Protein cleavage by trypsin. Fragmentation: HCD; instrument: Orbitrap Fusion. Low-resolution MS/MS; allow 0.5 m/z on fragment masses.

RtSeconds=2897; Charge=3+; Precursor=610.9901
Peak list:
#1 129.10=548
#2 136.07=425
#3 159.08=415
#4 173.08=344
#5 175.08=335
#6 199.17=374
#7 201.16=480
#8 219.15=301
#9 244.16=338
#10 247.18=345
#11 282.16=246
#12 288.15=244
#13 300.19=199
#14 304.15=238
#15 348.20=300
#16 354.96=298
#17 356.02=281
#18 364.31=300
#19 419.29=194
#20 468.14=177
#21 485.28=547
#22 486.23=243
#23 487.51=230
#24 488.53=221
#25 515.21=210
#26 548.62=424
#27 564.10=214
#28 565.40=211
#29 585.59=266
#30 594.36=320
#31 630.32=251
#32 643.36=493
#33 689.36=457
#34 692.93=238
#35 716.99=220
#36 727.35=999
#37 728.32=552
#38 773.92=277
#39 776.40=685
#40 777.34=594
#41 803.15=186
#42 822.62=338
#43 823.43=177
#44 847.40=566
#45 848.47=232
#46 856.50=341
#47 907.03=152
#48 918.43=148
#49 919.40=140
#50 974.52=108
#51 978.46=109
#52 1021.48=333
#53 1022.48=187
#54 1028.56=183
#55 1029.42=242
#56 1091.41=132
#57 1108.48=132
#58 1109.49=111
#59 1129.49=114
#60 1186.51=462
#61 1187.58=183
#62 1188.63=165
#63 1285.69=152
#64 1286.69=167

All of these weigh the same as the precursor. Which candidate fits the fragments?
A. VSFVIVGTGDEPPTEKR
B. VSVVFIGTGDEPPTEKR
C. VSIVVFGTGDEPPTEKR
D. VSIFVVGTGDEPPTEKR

D fits best. For the b and y ions, the match counts are 15 for A, 13 for B, 15 for C and 17 for D.

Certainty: 99%
Fragment annotation: 159.08 (a2); 175.08 (y1); 282.16 (b3-H2O); 300.19 (b3); 364.31 (y6^2); 419.29 (a4); 515.21 (y9^2 or y4-H2O); 565.40 (y10^2); 630.32 (y5); 643.36 (y12^2); 692.93 (y13^2); 727.35 (y6); 728.32 (y6 iso1); 856.50 (y7); 1028.56 (y9); 1129.49 (y10); 1186.51 (y11); 1187.58 (y11 iso1); 1285.69 (y12)